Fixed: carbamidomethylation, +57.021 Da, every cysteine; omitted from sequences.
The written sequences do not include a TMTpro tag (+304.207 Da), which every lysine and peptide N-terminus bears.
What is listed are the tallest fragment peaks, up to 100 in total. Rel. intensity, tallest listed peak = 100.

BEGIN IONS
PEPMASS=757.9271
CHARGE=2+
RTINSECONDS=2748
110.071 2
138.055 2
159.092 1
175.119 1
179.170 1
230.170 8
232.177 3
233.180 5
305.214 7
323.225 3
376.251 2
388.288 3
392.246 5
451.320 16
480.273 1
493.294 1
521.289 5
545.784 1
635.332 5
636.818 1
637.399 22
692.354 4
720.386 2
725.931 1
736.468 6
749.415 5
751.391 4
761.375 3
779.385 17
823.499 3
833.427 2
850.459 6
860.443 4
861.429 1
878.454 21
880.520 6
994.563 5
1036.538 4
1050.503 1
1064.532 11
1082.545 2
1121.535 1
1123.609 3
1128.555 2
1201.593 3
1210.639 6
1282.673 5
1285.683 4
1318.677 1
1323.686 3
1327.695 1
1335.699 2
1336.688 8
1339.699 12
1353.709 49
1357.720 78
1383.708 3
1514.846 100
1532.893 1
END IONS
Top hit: SENGSVWK
Match confidence: 99%
Other candidates: none
PTMs: only the fixed ones
Formula: C55[13C]14H109N13[15N]4O20
Calculated mass: 1513.8386 Da
Mass error: +0.7 ppm
Intensity explained: 54%
Backbone bonds with an ion: 7 of 7
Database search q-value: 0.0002
Source protein: Ankyrin 1 (Ank1, A0A8I5ZJ94)
Species: Rattus norvegicus
Order taken from the database: none
Peak identities: {"imm(W)": 159.092, "intact tag": 305.214, "b1": 392.246, "y1": 451.320, "a2": 493.294, "b2": 521.289, "b3": 635.332, "y2": 637.399, "b4": 692.354, "y3": 736.468, "p-NH3++": 749.415, "a5": 751.391, "b5-H2O": 761.375, "b5": 779.385, "y4": 823.499, "a6": 850.459, "b6-H2O": 860.443, "b6-NH3": 861.429, "b6": 878.454, "y5": 880.520, "y6": 994.563, "a7": 1036.538, "b7": 1064.532, "y7": 1123.609, "p": 1514.846}

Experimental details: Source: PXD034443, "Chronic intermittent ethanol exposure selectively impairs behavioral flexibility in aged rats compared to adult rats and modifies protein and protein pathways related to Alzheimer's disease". Sampled organism(s): Rattus norvegicus. Sample details: material: hippocampus; time: aged (70 weeks old at start); tmt mix: ethanol gavage and water gavage rats; fraction: 4. The enzyme used for digestion was trypsin. Mass spectrometer: Q Exactive HF.